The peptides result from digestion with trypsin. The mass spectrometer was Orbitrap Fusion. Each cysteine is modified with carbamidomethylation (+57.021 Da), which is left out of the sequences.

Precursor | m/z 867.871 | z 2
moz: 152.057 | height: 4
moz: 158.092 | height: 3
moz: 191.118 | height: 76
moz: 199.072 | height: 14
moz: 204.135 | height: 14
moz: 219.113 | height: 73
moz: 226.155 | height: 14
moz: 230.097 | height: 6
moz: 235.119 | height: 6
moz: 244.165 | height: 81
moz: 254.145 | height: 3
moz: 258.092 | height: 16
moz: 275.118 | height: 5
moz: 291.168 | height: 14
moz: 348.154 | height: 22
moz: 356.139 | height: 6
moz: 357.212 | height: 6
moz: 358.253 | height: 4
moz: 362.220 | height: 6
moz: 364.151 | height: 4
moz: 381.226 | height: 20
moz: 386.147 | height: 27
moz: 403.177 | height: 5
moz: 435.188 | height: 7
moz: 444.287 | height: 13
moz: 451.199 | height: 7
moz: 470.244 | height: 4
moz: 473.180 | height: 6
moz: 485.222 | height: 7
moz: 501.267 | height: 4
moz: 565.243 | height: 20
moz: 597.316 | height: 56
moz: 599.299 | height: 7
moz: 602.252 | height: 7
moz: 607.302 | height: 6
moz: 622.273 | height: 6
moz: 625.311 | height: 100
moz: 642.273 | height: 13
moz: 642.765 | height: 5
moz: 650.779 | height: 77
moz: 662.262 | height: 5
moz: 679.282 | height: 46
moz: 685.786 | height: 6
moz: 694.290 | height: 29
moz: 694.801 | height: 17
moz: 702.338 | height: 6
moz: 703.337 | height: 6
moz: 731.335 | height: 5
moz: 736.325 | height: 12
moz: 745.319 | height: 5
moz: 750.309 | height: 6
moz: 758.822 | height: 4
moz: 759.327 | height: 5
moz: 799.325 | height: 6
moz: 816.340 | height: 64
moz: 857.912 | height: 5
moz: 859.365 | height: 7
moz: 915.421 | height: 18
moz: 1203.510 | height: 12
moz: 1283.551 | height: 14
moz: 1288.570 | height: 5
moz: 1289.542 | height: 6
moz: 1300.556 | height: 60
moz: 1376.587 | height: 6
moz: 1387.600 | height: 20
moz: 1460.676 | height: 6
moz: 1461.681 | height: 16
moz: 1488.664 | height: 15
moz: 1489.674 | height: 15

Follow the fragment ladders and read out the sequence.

Precursor at m/z 867.871 and 2+, hence neutral mass 1733.727 Da.

Beginning at water plus a proton (19.018), read the y ions from the C-terminus:
y2 204.135: +185.117 = tentatively G + K, order unknown
y3 291.168: +87.033 = S
y4 451.199: +160.031 = C(+57.02)
y5 565.243: +114.044 = N
y6 679.282: +114.039 = N
y7 816.340: +137.058 = H
y8 915.421: +99.081 = V
y10 1203.510: +288.089 = tentatively C(+57.02) + Q, order unknown
y11 1300.556: +97.046 = P
y12 1387.600: +87.044 = S
Beyond the last y ion, up to the whole peptide (MH+): 347.13 = a stretch of undetermined residues

Reading from the N-terminal end, the b series starts at a proton (1.007):
b2 219.113: +218.106 = tentatively A + F, order unknown
b3 348.154: +129.041 = E
b4 435.188: +87.034 = S

These singly charged ions give only part of the sequence: {218.106}ESP{288.089}VHNNCS{185.117}.

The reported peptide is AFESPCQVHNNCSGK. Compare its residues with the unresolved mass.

AF accounts for the 218.106 gap (calc. 218.106).
C(cam)Q accounts for the 288.089 gap (calc. 288.089).
GK accounts for the 185.117 gap (calc. 185.116).
Peptide mass: 1733.725 Da (calculated).

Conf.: firm, 99%
Annotation: 191.12: a(2), 204.14: y(2), 219.11: b(2), 230.10: internal PC-CO, 258.09: internal PC, 291.17: y(3), 348.15: b(3), 364.15: internal FES, 386.15: internal PCQ, 435.19: b(4), 451.20: y(4), 473.18: internal SPCQ, 485.22: internal PCQV, 565.24: y(5), 602.25: y(10)++, 622.27: internal PCQVH, 642.27: y(11)-NH3++, 642.77: b(11)++, 650.78: y(11)++, 662.26: y(6)-NH3, 679.28: y(6), 685.79: y(12)-NH3++, 694.29: y(12)++, 736.33: internal PCQVHN, 750.31: y(13)-NH3++, 758.82: y(13)++, 759.33: y(13)++ isotope, 799.33: y(7)-NH3, 816.34: y(7), 859.37: precursor-NH3++, 915.42: y(8), 1203.51: y(10), 1283.55: y(11)-NH3, 1300.56: y(11), 1387.60: y(12)